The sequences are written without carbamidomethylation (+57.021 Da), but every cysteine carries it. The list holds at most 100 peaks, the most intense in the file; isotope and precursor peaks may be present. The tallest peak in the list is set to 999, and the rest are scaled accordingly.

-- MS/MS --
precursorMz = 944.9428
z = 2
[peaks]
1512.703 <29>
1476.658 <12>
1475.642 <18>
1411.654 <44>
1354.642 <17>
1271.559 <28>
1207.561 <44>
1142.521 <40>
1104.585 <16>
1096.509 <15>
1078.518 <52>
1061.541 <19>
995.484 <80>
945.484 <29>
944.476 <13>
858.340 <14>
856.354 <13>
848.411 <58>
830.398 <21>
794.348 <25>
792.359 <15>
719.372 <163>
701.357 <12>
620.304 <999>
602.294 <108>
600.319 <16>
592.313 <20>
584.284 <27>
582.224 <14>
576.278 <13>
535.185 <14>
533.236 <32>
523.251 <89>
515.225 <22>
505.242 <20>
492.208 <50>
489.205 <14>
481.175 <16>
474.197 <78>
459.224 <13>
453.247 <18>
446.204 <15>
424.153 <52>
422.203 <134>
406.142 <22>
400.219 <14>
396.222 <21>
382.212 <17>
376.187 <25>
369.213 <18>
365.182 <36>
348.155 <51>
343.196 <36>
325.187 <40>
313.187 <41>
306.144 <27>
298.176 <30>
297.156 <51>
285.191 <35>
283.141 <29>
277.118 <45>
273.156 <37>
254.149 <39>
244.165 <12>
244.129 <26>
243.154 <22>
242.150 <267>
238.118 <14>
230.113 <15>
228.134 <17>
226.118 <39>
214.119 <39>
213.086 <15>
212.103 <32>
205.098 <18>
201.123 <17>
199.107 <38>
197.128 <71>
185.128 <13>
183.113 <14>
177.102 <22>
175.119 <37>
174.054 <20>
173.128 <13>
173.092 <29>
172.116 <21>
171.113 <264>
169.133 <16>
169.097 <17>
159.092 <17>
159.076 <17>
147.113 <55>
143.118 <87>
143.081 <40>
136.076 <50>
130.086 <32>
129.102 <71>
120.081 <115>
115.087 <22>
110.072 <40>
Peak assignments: 147.113 is y1 +K, 365.182 is y2 +W(diox), 422.203 is y3 +G, 523.251 is y4 +T, 620.304 is y5 +P, 719.372 is y6 +V, 848.411 is y7 +E, 995.484 is y8 +F, 1142.521 is y9 +M(ox), 1271.559 is y10 +E, 1475.642 is y12 +GF, 171.113 is b2 +VA, 242.150 is b3 +A, 313.187 is b4 +A, 129.102 is y1-H2O, 130.086 is y1-NH3, 348.155 is y2-NH3, 505.242 is y4-H2O, 602.294 is y5-H2O, 701.357 is y6-H2O, 830.398 is y7-H2O, 1078.518 is y9-CH4SO, 1207.561 is y10-CH4SO, 1411.654 is y12-CH4SO, 1512.703 is y13-CH4SO, 396.222 is b5-H2O, 453.247 is b6-H2O, 600.319 is b7-H2O, 143.118 is a2, 285.191 is a4, 115.087 is internal AA-CO, 143.081 is internal AA, 159.076 is internal TG, 169.133 is internal VP-CO, 173.092 is internal AT, 177.102 is internal GF-CO, 197.128 is internal VP, 199.107 is internal PT, 205.098 is internal GF, 212.103 is internal ATG-H2O, 214.119 is internal AAA, 226.118 is internal AAT-H2O, 230.113 is internal ATG, 244.129 is internal AAT, 277.118 is internal FE, 298.176 is internal VPT, 306.144 is internal TGF, 376.187 is internal FEV, 406.142 is internal FEM(ox)-H2O, 424.153 is internal FEM(ox), 474.197 is internal PTGW(diox), 481.175 is internal GFEM(ox), 120.081 is imm(F), 159.092 is imm(W), 172.116 is b2 13C, 243.154 is b3 13C, 1476.658 is y12 13C
Peptide call: VAAATGFEM(ox)FEVPTGW(diox)K
Confidence: 90%
Alternative assignments: -
Modified residues: oxidation on M9 and dioxidation on W16 | Error: -0.1 ppm | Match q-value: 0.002 | Neutral mass: 1887.871 Da | Order not shown by the fragments: V1-A2, G6-F7

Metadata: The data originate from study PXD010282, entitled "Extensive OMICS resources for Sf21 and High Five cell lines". Organisms in this study: Spodoptera frugiperda and Trichoplusia ni. Digestion enzyme: trypsin. Peaks come from MaxQuant's processed lists, in which most multiply charged fragments are given as 1+.